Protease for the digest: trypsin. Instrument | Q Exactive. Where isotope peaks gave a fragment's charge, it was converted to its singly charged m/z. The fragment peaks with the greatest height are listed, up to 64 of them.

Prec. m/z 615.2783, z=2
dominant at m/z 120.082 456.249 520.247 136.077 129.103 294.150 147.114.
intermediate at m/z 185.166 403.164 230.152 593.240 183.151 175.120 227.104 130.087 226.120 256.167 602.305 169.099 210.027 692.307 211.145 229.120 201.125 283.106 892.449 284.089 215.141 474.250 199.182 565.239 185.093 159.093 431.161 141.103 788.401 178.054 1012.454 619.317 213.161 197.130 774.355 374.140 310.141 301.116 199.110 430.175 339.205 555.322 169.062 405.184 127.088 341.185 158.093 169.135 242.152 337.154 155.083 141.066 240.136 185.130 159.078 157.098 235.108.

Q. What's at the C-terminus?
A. Residue: lysine (K).

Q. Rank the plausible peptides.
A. QGDFYVPEM[Oxidation]K
Certainty: 0.99

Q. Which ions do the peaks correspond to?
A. [(120.082, "immonium F"), (129.103, "y1-H2O"), (130.087, "y1-NH3"), (136.077, "immonium Y"), (147.114, "y1"), (158.093, "a2"), (169.062, "b2-NH3"), (230.152, "y2-CH4SO"), (283.106, "b3-H2O"), (284.089, "b3-NH3"), (294.150, "y2"), (301.116, "b3"), (374.140, "internal PEM[Oxidation]"), (405.184, "y3-H2O"), (430.175, "b4-H2O"), (431.161, "b4-NH3"), (456.249, "y4-CH4SO"), (520.247, "y4"), (555.322, "y5-CH4SO"), (593.240, "b5-H2O"), (619.317, "y5"), (692.307, "b6-H2O")]

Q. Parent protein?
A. Testis-expressed protein 264 (TEX264, Q9Y6I9), residues 187 to 196.